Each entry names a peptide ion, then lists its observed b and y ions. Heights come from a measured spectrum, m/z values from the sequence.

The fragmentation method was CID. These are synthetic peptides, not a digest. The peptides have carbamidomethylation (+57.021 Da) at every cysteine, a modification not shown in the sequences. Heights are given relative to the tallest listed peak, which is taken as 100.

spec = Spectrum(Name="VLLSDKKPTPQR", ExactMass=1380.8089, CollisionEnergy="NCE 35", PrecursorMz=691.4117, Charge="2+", ions=[(213.160, 8, "b2"), (326.244, 5, "b3"), (363.716, 2, "y6++"), (400.230, 11, "y3"), (413.276, 4, "b4"), (427.764, 8, "y7++"), (501.278, 4, "y4"), (528.303, 30, "b5"), (540.327, 1, "b10++"), (585.336, 38, "y10++"), (598.331, 100, "y5"), (604.356, 4, "b11++"), (641.878, 8, "y11++"), (656.398, 15, "b6"), (726.426, 38, "y6"), (784.493, 29, "b7"), (854.521, 46, "y7"), (881.545, 1, "b8"), (969.548, 8, "y8"), (982.593, 1, "b9"), (1056.580, 12, "y9"), (1169.664, 8, "y10"), (1207.704, 6, "b11")])

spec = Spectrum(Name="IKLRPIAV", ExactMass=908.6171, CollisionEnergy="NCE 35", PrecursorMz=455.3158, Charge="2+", ions=[(189.123, 4, "y2"), (242.186, 14, "b2"), (355.270, 4, "b3"), (361.258, 7, "b6++"), (396.776, 40, "b7++"), (399.260, 45, "y4"), (511.371, 9, "b4"), (555.361, 13, "y5"), (608.424, 2, "b5"), (668.445, 100, "y6"), (721.508, 11, "b6"), (792.545, 10, "b7"), (796.540, 4, "y7")])

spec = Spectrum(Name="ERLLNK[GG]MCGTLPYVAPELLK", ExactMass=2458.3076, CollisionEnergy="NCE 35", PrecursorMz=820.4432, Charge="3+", ions=[(286.151, 3, "b2"), (373.281, 2, "y3"), (399.235, 3, "b3"), (500.274, 2, "b7++"), (502.324, 2, "y4"), (512.319, 9, "b4"), (515.303, 21, "y9++"), (571.845, 5, "y10++"), (580.289, 4, "b8++"), (599.376, 11, "y5"), (608.800, 6, "b9++"), (622.368, 2, "y11++"), (626.362, 9, "b5"), (650.879, 9, "y12++"), (659.324, 5, "b10++"), (670.413, 14, "y6"), (715.866, 33, "b11++"), (730.895, 5, "y13++"), (764.392, 10, "b12++"), (769.482, 18, "y7"), (796.415, 10, "y14++"), (845.924, 3, "b13++"), (868.500, 6, "b6"), (895.458, 8, "b14++"), (917.484, 3, "y15++"), (930.977, 6, "b15++"), (932.545, 10, "y8"), (974.505, 4, "y16++"), (979.503, 3, "b16++"), (999.540, 7, "b7"), (1029.598, 100, "y9"), (1031.047, 77, "y17++"), (1044.024, 6, "b17++"), (1087.589, 4, "y18++"), (1100.566, 5, "b18++"), (1142.682, 5, "y10"), (1157.108, 2, "b19++"), (1159.571, 2, "b8"), (1165.640, 2, "y19++"), (1216.593, 1, "b9"), (1243.730, 1, "y11"), (1300.751, 3, "y12"), (1317.640, 2, "b10"), (1430.724, 7, "b11")])

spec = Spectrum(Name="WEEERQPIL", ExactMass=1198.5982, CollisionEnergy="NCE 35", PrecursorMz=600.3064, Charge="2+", ions=[(316.129, 13, "b2"), (342.239, 13, "y3"), (429.691, 2, "b6++"), (445.172, 4, "b3"), (470.297, 8, "y4"), (478.217, 16, "b7++"), (507.267, 2, "y8++"), (534.759, 100, "b8++"), (574.214, 3, "b4"), (626.398, 5, "y5"), (730.315, 5, "b5"), (755.441, 7, "y6"), (858.374, 23, "b6"), (884.484, 25, "y7"), (1013.526, 4, "y8"), (1068.511, 2, "b8")])